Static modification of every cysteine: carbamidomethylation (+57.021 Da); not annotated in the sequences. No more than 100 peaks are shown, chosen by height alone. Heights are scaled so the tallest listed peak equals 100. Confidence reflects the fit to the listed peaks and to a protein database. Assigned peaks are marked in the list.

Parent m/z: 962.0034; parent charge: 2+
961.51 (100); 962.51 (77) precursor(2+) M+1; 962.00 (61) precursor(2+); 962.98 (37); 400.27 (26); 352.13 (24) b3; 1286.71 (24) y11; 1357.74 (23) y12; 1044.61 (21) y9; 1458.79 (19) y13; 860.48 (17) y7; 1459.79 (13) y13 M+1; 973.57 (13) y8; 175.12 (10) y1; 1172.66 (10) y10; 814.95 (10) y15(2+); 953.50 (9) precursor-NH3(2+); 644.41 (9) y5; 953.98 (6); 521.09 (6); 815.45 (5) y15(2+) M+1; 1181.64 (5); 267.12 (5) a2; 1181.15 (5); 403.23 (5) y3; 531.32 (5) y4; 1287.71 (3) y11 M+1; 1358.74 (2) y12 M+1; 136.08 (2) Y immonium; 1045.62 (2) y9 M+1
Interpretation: YMGLTANQAITDIKLDR
Confidence: confident
Formula: C83H139N23O27S
Intensity explained: 67%
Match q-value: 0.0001
Species: Pseudomonas putida
Neutral mass: 1921.992 Da
Residues the ladder does not order: Y1-M2, T11-D12, L15-D16

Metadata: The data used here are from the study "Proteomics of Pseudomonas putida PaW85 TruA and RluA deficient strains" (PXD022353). The sample material stems from Pseudomonas putida KT2440. Sample details: strain: PaW85 (KT2440 isogenic); material: whole cells; genotype: truA deletion; medium: M9 glucose + casamino acids; time: mid-log phase. The protease used was trypsin. Recorded on LTQ Orbitrap XL.